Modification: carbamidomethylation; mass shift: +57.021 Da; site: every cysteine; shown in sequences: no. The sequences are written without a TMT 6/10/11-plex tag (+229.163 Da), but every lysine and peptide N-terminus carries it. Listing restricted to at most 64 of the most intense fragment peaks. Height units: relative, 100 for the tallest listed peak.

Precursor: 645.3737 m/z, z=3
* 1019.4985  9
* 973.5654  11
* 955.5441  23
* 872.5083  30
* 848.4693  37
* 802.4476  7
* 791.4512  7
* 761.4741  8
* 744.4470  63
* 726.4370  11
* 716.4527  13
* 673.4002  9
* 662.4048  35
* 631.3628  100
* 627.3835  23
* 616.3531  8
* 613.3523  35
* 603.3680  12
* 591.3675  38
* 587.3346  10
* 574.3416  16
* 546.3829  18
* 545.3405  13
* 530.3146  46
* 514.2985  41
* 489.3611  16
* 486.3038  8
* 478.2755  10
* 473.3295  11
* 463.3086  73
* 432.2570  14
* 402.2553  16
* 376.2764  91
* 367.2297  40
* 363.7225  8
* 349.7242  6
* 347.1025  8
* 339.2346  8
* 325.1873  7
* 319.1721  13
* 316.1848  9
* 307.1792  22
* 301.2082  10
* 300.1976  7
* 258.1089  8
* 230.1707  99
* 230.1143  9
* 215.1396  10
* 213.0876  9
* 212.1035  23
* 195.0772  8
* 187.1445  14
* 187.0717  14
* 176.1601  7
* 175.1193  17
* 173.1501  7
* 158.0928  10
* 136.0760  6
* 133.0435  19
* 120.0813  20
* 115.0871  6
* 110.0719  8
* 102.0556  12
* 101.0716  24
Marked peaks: 101.0716 immonium Q, 102.0556 immonium E, 187.0717 int(GE), 187.1445 int(TL-28), 212.1035 int(TQ-18), 215.1396 int(TL), 230.1143 int(TQ), 230.1707 intact tag, 258.1089 int(GEA), 301.2082 b1, 376.2764 y1, 402.2553 b2, 463.3086 y2, 530.3146 b3, 574.3416 y3-17, 591.3675 y3, 603.3680 a4, 613.3523 b4-18, 631.3628 b4, 662.4048 y4, 716.4527 a5, 726.4370 b5-18, 744.4470 b5, 791.4512 y5, 848.4693 y6, 872.5083 b6, 955.5441 b7-18
Candidate: ATQTLQTLGEAQSK
Probability correct: 0.99
Mods: only the fixed ones | Elemental formula: C77[13C]8H146N20[15N]2O28 | Precursor mass error: +5.5 ppm | Bond coverage: 12 of 13 | Protein's organism: Mus musculus | Stretches of unproven order: T7-L8

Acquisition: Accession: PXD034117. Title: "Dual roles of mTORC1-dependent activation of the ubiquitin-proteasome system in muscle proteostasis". Sample from Mus musculus. Conditions of this sample: material: skeletal muscle. The digesting enzyme was trypsin. Instrument of acquisition: Q Exactive HF.